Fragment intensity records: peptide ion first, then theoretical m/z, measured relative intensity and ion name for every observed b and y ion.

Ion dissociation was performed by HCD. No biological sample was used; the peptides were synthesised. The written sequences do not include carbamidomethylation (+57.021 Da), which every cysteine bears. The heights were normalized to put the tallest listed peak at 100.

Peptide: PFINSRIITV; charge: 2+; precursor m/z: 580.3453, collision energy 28
(915.562,100%) <y8>|(245.128,59%) <b2>|(802.478,48%) <y7>|(1062.631,41%) <y9>
(521.806,34%) <b9++>|(941.557,32%) <b8>|(219.134,27%) <y2>|(471.282,23%) <b8++>
(414.740,20%) <b7++>|(358.213,16%) <b3>|(828.473,16%) <b7>|(688.435,11%) <y6>
(118.086,7%) <y1>|(1042.604,7%) <b9>|(601.403,5%) <y5>|(715.389,5%) <b6>

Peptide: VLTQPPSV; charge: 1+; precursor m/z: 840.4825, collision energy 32
(399.224,100%) <y4>|(302.171,15%) <y3>|(213.160,6%) <b2>|(205.118,2%) <y2>
(314.207,2%) <b3>

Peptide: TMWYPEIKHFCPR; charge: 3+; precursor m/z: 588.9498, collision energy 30
(592.306,100%) <y9++>|(673.837,32%) <y10++>|(716.330,30%) <y5>|(766.877,20%) <y11++>
(1183.604,20%) <y9>|(844.425,17%) <y6>|(579.271,14%) <y4>|(233.095,12%) <b2>
(479.258,11%) <y7++>|(957.509,8%) <y7>|(358.668,6%) <y5++>|(419.175,5%) <b3>
(432.202,5%) <y3>|(175.119,4%) <y1>|(272.172,3%) <y2>|(422.716,3%) <y6++>
(543.779,3%) <y8++>|(1086.551,3%) <y8>|(832.397,2%) <y12++>